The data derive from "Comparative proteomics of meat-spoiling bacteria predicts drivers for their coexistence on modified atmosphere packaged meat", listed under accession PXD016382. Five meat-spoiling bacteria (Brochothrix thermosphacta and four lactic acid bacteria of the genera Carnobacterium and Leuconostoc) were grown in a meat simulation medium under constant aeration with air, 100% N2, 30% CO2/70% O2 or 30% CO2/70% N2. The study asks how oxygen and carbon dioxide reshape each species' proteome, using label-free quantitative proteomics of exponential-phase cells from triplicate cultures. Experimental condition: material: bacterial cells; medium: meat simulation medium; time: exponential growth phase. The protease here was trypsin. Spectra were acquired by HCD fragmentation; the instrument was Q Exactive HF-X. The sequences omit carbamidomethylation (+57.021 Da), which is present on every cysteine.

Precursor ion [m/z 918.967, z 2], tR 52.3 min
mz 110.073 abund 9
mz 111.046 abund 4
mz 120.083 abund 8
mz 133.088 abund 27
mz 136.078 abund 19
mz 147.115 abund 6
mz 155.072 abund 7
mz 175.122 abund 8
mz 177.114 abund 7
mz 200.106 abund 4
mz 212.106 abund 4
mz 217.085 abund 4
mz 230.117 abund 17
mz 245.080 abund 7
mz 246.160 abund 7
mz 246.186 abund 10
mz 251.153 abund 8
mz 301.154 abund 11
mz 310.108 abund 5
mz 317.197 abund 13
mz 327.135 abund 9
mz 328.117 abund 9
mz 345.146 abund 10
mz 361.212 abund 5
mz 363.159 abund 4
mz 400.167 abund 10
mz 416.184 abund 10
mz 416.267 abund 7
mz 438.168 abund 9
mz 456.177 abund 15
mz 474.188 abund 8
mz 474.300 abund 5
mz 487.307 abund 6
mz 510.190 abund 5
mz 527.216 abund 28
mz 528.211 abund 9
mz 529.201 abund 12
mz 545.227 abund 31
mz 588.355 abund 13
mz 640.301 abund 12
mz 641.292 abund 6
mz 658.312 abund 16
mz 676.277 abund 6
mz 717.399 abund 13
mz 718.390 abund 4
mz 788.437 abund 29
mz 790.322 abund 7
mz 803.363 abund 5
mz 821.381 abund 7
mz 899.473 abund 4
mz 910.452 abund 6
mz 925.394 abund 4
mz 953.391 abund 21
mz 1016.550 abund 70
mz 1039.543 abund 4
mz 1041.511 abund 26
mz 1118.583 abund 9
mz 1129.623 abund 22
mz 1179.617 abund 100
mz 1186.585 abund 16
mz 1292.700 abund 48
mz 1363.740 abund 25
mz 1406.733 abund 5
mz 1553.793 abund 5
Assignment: EDTQALYVEAETAVAAR (prob. 99%)
Molecular formula: C78H125N21O30; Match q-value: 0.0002; Protein: DNA-directed RNA polymerase subunit epsilon (rpoY, A0A2R8A0Y5)
Annotation: {"y11": 1179.617, "y10": 1016.550, "y12": 1292.700, "b5": 545.227, "y8": 788.437, "b5-H2O": 527.216, "y13": 1363.740, "immonium Y": 136.078, "internal TQ": 230.117, "b6": 658.312, "b4-H2O": 456.177, "y3": 317.197, "y7": 717.399, "y6": 588.355, "b6-H2O": 640.301, "internal TQA": 301.154, "internal DTQ": 345.146, "internal DTQA": 416.184, "b3-H2O": 328.117, "internal DTQ-H2O": 327.135, "b4": 474.188, "y1": 175.122, "y2": 246.160, "b2": 245.080, "b7": 821.381, "y4": 416.267, "y5": 487.307, "precursor-NH3²⁺": 910.452, "b6-NH3": 641.292, "b7-H2O": 803.363, "internal TQ-H2O": 212.106, "internal QA": 200.106, "a2": 217.085, "y9-H2O": 899.473}